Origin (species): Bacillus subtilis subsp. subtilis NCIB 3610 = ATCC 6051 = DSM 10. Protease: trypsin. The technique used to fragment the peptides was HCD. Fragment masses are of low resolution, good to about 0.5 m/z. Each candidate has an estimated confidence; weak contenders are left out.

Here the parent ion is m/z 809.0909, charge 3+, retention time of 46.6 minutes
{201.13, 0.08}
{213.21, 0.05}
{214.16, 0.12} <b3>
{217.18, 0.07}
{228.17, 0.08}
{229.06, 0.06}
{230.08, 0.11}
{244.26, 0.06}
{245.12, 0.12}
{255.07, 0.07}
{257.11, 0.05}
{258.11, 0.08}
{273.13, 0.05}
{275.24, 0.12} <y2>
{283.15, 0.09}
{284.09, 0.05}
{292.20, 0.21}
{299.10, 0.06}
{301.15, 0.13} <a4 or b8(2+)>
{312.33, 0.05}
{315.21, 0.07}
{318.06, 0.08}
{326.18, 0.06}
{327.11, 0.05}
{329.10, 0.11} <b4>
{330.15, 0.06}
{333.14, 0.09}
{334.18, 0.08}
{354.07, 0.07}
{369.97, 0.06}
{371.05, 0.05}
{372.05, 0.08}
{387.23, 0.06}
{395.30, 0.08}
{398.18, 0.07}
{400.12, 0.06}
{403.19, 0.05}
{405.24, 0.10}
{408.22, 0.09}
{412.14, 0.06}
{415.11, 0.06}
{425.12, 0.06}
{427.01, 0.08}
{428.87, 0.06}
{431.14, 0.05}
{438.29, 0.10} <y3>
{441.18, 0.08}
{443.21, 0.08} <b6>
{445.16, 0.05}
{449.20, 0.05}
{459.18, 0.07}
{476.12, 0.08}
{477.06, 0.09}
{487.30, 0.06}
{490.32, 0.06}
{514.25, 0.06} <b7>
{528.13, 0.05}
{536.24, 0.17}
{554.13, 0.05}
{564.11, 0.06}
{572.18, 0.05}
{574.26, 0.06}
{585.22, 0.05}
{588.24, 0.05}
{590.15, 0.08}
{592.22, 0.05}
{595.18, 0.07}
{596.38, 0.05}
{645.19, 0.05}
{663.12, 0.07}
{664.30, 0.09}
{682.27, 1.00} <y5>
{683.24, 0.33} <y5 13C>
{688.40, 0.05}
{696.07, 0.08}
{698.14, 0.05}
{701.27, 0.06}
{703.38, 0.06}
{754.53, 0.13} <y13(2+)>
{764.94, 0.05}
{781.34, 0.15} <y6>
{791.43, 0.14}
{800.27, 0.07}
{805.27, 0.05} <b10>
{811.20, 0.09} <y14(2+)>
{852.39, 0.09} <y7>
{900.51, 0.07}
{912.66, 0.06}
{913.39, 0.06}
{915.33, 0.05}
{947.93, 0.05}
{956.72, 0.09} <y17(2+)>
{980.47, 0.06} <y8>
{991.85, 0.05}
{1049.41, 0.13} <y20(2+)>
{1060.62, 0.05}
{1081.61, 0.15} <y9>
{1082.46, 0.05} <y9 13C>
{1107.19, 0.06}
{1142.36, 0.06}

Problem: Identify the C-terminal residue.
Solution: K, that is, lysine.

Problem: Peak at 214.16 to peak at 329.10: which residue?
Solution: The spacing comes out at 114.94. That corresponds to aspartate (D), residue mass 115.03.

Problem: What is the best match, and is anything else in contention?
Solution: AAADGGASGFILNAQTQAVPFYKK
Confidence: near certain
Other possibilities: none in contention